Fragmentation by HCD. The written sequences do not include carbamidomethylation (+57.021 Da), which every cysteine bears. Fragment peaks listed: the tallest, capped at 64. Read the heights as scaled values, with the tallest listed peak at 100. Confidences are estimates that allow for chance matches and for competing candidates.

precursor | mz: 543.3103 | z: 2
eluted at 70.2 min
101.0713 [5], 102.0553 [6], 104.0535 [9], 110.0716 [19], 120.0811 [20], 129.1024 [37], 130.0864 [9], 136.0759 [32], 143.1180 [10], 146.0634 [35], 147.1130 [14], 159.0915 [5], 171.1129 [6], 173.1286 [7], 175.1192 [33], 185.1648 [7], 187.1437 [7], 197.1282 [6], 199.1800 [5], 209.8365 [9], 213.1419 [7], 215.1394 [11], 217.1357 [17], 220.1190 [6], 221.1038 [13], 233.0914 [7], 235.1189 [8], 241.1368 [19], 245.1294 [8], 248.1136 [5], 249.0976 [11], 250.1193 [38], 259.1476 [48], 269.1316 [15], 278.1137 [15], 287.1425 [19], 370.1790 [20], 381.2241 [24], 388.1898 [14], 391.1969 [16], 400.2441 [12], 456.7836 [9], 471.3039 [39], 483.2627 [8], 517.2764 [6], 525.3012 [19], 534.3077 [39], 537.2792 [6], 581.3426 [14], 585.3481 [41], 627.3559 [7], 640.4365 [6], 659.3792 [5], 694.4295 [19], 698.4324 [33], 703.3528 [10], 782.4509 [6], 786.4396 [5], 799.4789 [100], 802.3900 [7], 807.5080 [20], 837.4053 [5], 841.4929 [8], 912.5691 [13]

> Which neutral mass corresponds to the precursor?
Result 1084.606 Da; calc: (m/z − 1.00728) × 2.

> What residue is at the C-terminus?
R, that is, arginine.

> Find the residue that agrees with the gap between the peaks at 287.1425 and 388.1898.
The residue mass of threonine (T) is 101.0477, which matches the gap of 101.0473.

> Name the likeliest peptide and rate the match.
{"(+42.01)-MLTINPAKR": "confident"}

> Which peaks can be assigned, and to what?
175.12 (y1), 471.30 (y4), 585.35 (y5), 698.43 (y6), 799.48 (y7), 400.24 (y7++), 912.57 (y8), 456.78 (y8++), 287.14 (b2), 388.19 (b3), 782.45 (y7-NH3), 269.13 (b2-H2O), 370.18 (b3-H2O), 483.26 (b4-H2O), 146.06 (a1), 259.15 (a2), 534.31 (precursor-H2O++), 187.14 (LT-CO internal), 197.13 (LT-H2O internal), 215.14 (LT internal), 104.05 (immonium M)

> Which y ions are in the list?
y1, y4, y5, y6, y7 and y8.

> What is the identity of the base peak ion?
m/z 799.4789 is identified as y7, representing the last 7 residues (TINPAKR), charge 1+.

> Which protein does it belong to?
Calcium/calmodulin-dependent protein kinase type II subunit beta (CAMK2B, Q13554), residues 252 to 260 (shared; other genes: 2).